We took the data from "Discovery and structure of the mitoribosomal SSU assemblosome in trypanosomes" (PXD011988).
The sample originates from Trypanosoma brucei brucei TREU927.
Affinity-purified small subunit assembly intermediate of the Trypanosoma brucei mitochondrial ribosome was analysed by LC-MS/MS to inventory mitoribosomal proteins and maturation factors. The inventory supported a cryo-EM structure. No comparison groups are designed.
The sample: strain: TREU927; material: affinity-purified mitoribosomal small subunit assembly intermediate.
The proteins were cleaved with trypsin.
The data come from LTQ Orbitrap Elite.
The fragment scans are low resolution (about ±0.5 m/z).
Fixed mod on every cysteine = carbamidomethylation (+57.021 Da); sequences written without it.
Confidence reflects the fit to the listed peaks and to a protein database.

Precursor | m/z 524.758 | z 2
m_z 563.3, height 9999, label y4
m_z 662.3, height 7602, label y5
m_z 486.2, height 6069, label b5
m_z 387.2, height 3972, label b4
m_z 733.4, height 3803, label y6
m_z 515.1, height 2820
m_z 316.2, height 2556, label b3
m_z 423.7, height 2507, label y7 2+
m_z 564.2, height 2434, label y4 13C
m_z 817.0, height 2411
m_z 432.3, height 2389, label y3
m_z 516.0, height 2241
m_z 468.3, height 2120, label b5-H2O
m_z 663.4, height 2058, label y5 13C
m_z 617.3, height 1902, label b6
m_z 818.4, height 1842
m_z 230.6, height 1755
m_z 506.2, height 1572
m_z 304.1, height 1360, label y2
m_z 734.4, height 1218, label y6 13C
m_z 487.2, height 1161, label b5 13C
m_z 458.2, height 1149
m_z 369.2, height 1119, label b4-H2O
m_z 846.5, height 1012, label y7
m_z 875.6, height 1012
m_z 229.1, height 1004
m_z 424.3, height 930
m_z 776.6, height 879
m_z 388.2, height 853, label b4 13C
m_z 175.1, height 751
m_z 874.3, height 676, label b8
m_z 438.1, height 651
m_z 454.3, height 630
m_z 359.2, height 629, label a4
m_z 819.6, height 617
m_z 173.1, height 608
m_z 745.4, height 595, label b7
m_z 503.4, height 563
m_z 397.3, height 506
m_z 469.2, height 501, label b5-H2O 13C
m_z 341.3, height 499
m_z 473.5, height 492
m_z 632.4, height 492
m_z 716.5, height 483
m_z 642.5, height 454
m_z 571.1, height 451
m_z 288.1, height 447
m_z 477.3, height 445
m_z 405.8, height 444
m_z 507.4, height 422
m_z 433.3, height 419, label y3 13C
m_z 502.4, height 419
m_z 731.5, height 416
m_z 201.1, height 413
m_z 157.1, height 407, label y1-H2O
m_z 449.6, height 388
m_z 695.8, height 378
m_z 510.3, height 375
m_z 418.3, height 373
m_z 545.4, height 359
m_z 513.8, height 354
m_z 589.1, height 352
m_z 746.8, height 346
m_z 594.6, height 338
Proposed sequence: SDLAVMQER [secure, 99%]
Formula: C42H73N13O16S
Backbone bonds with an ion: 7 of 8
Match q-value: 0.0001
Protein match: TRUD domain-containing protein (Tb11.02.3800, Q385G9)
Residues: 531-539
Neutral mass: 1047.501 Da